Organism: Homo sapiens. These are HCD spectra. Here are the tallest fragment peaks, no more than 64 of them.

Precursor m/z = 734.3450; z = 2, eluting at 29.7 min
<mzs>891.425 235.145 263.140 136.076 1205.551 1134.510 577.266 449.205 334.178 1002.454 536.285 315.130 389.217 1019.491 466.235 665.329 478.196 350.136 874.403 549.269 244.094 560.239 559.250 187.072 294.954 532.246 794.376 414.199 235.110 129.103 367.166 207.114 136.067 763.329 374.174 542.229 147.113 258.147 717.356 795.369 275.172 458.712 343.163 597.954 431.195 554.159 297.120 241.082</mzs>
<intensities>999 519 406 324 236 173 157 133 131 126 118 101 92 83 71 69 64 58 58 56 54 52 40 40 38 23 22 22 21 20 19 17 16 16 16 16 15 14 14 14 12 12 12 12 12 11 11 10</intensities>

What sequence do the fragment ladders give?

A neutral mass of 1466.675 Da follows from the precursor at m/z 734.3450 with charge 2+.

Start at 19.018 (water plus a proton) and follow the y series from the C-terminus:
y1 147.113: +128.095 = K
y2 275.172: +128.059 = Q
y3 389.217: +114.045 = N
y4 536.285: +147.068 = F
y5 665.329: +129.044 = E
y6 794.376: +129.047 = E
y7 891.425: +97.049 = P
y8 1019.491: +128.066 = Q
y9 1134.510: +115.019 = D
y10 1205.551: +71.041 = A
Remainder from the last y ion to MH+: 262.13 = perhaps V + Y (order unknown)

For the b series, read from the N-terminus and start from a proton (1.007):
b2 263.140: +262.133 = perhaps V + Y (order unknown)
b3 334.178: +71.038 = A
b4 449.205: +115.027 = D
b5 577.266: +128.061 = Q

Sequence with mass gaps: [262.133 Da]ADQPEEFNQK.

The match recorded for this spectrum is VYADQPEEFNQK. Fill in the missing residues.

262.133: VY, 262.132 by calculation
The peptide's calculated mass is 1466.668 Da.

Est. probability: 0.99
Peak assignments: y1-18 129.103; imm. Y 136.076; y1 147.113; internal AD 187.072; internal YA-28 207.114; internal YA 235.110; a2 235.145; internal DQ 244.094; y2-17 258.147; b2 263.140; y2 275.172; internal ADQ 315.130; b3 334.178; internal YAD 350.136; y3 389.217; b4-18 431.195; b4 449.205; internal YADQ 478.196; y4 536.285; a5 549.269; b5-18 559.250; b5-17 560.239; b5 577.266; y5 665.329; y6 794.376; y7-17 874.403; y7 891.425; y8-17 1002.454; y8 1019.491; y9 1134.510; y10 1205.551